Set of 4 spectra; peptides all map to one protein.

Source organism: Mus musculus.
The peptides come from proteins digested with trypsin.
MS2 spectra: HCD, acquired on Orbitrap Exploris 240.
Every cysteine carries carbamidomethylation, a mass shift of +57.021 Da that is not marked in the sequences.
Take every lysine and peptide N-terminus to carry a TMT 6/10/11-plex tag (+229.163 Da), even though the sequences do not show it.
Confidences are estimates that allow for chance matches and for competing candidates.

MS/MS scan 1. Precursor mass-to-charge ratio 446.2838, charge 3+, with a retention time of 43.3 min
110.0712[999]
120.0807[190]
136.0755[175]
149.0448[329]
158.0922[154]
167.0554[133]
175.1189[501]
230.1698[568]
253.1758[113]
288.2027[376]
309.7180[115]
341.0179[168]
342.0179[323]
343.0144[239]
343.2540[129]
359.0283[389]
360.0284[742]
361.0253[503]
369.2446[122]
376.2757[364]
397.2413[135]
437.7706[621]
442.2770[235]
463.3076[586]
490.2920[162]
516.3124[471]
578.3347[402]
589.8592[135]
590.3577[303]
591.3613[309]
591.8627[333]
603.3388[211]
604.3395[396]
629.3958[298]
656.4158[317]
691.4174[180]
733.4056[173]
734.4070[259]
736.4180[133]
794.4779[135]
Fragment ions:
376.2757  y1
463.3076  y2
578.3347  y3
691.4174  y4
437.7706  b5(2+)
516.3124  b2-NH3
629.3958  b3-NH3
120.0807  imm. F
230.1698  whole tag
Leading candidate: RFLLDSK
Certainty: 0.99

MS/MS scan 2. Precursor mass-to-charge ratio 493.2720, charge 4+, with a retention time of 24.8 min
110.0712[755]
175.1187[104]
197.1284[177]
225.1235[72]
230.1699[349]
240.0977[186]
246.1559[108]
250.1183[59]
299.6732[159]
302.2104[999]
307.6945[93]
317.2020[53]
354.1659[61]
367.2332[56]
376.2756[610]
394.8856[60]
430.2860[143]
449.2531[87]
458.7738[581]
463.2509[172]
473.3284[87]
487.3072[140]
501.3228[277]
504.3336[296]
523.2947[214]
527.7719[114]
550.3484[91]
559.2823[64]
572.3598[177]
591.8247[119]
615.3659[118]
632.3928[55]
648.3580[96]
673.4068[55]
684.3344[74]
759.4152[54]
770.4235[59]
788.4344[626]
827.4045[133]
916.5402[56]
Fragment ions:
376.2756  y1
302.2104  y3(2+)
916.5402  y6
458.7738  y6(2+)
523.2947  y7(2+)
591.8247  y8(2+)
394.8856  y8(3+)
317.2020  b1
430.2860  b2
501.3228  b3
572.3598  b4
673.4068  b5
788.4344  b6
463.2509  b7(2+)
527.7719  b8(2+)
684.3344  b11(2+)
770.4235  b6-H2O
473.3284  a3
110.0712  imm. H
230.1699  whole tag
Leading candidate: SIAATDHEPTDARK
Certainty: 0.99

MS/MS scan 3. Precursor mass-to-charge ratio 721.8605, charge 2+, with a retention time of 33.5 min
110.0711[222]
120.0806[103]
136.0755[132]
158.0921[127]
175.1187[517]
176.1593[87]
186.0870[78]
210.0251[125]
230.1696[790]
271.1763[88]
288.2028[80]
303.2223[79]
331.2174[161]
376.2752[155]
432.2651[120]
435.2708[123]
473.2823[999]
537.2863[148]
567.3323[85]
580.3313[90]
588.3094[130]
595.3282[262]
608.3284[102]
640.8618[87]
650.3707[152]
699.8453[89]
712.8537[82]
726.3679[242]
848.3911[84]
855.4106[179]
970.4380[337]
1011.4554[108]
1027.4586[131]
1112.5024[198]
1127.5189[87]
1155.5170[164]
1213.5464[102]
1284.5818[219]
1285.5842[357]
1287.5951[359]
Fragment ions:
175.1187  y1
288.2028  y2
473.2823  y4
588.3094  y5
848.3911  y7
1011.4554  y8
1112.5024  y9
331.2174  b1
432.2651  b2
595.3282  b3
726.3679  b4
855.4106  b5
970.4380  b6
1027.4586  b7
1155.5170  b8
158.0921  y1-NH3
271.1763  y2-NH3
303.2223  a1
567.3323  a3
1127.5189  a8
712.8537  precursor-H2O(2+)
186.0870  internal GQ
136.0755  imm. Y
230.1696  whole tag
Leading candidate: TTYMEDGQIR
Certainty: 0.99

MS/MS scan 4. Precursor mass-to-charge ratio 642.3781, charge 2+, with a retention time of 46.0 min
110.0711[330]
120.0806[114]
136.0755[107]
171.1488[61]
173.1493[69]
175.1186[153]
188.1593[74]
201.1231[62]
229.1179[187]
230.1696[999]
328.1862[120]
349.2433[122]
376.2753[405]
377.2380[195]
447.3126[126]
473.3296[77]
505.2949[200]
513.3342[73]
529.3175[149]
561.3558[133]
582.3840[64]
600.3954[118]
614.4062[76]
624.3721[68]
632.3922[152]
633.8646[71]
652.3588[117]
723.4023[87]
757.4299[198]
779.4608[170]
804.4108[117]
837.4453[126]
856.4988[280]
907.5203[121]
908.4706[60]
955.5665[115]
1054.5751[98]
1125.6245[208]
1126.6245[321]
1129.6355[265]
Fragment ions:
376.2753  y1
447.3126  y2
561.3558  y3
632.3922  y4
779.4608  y5
907.5203  y6
377.2380  b1
505.2949  b2
652.3588  b3
723.4023  b4
837.4453  b5
349.2433  a1
624.3721  a3
633.8646  precursor-NH3(2+)
120.0806  imm. F
230.1696  whole tag
Leading candidate: FQFANAK
Certainty: 0.99

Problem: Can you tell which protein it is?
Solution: Glutamyl aminopeptidase (Enpep, P16406).

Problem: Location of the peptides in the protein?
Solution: TTYMEDGQIR (198-207), SIAATDHEPTDARK (208-221), FQFANAK (501-507), RFLLDSK (551-557).

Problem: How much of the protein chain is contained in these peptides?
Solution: 38/945 residues (4%).